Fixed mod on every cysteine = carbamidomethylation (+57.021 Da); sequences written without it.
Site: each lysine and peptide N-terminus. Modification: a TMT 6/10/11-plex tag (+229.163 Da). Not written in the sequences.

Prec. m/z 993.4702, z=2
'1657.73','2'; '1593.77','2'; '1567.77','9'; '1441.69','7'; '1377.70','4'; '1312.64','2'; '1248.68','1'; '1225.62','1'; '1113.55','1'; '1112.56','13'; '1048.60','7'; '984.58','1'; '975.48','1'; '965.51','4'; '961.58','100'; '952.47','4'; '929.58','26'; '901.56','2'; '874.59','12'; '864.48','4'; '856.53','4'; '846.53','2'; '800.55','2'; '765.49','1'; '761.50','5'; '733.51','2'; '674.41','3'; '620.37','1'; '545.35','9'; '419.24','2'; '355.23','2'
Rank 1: VTDESIPSYSGSDM(+15.99)PR [fairly confident, 90%]
Mods: oxidation on M14
Formula: C80[13C]4H133N20[15N]O32S
Monoisotopic mass: 1984.9251 Da
Matched intensity: 31%
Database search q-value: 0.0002
Order taken from the database: T2-D3, P7-Y9, S10-D13, M14-R16
Fragment annotation: [(1112.56, "y10"), (874.59, "b6"), (545.35, "b3"), (1567.77, "b13"), (1441.69, "y13"), (761.50, "b5"), (856.53, "b6-H2O"), (674.41, "b4"), (1312.64, "y12"), (419.24, "y3"), (846.53, "a6"), (1657.73, "y15"), (1225.62, "y11"), (1113.55, "y10+i"), (765.49, "y7")]

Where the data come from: The material is from Homo sapiens. Recorded for this sample: run type: fraction series; strain: Jurkat; material: cells; health: T-cell acute lymphoblastic leukemia cell line; time: 4 hours; tmt channels: vehicle (DMSO) x3, ALV1 1 µM, ALV2 1 µM; fraction: 22. Digest: trypsin. Instrument = Orbitrap Fusion Lumos; fragmentation = CID. Fragment masses are of low resolution, good to about 0.5 m/z.